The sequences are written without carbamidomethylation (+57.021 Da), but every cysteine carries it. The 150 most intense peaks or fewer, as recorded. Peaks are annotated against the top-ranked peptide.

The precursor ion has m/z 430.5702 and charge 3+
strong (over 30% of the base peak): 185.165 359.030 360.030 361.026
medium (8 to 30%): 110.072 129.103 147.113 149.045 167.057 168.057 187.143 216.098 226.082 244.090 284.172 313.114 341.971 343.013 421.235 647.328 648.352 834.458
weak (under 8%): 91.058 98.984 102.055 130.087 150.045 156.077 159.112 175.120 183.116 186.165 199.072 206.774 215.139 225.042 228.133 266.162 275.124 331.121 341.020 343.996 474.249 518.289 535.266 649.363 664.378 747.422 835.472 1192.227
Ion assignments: 147.113 is y1+, 284.172 is y2+, 421.235 is y3+, 535.266 is y4+, 648.352 is y5+, 747.422 is y6+, 834.458 is y7+, 129.103 is y1-H2O+, 130.087 is y1-NH3+, 266.162 is y2-H2O+, 185.165 is a2+, 313.114 is int NES-H2O, 331.121 is int NES, 102.055 is immonium E, 110.072 is immonium H, 186.165 is a2+ isotope
Best match: VINESVINHHK (near certain, 99%)
Modified residues: none
Chemical formula: C56H92N18O17
Calculated mass: 1288.6888 Da
Precursor mass error: -0.0 ppm
Backbone bonds with an ion: 7 of 10
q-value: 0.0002
Protein: Uncharacterized protein (SP_1145, A0A0H2UQ82)
Residues: 248-258
Taxon: Streptococcus pneumoniae
Stretches of unproven order: V1-E4

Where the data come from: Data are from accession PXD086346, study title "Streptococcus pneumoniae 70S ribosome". The sample was prepared from Streptococcus pneumoniae TIGR4. Recorded for this sample: strain: TIGR4; material: purified 70S ribosome; extract: in-gel trypsin digest, three gel slices. Peptides were produced with trypsin as the protease. Note that the instrument was Q Exactive HF.